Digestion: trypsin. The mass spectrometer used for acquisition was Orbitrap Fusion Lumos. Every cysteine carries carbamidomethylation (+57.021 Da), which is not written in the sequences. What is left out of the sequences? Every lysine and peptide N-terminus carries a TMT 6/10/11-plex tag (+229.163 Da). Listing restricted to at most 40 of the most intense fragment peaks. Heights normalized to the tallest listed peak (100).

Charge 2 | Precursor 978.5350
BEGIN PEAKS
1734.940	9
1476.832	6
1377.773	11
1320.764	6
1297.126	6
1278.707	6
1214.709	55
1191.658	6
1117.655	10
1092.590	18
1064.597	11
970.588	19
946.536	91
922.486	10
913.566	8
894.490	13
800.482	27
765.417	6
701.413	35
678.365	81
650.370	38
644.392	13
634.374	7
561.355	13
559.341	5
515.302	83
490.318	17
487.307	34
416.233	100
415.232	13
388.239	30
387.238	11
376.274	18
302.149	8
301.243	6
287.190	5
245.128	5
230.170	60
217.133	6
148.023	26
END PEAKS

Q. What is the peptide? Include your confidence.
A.
- GEVYPFGIVGM(ox)ANK, probability 99%

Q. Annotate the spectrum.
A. 376.27 y1, 490.32 y2, 561.36 y3, 765.42 y5, 1278.71 y10, 287.19 b1, 416.23 b2, 515.30 b3, 678.37 b4, 922.49 b6, 1092.59 b8, 1191.66 b9, 644.39 y4-CH4SO, 701.41 y5-CH4SO, 800.48 y6-CH4SO, 913.57 y7-CH4SO, 970.59 y8-CH4SO, 1117.66 y9-CH4SO, 1214.71 y10-CH4SO, 1377.77 y11-CH4SO, 1476.83 y12-CH4SO, 388.24 a2, 487.31 a3, 650.37 a4, 894.49 a6, 1064.60 a8, 946.54 p-CH4SO++, 217.13 int PF-CO, 245.13 int PF, 302.15 int PFG, 415.23 int PFGI, 230.17 intact tag

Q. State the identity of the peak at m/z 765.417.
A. The peak at m/z 765.417 is the ion y5, which here means the last 5 residues (GMANK), charge 1+.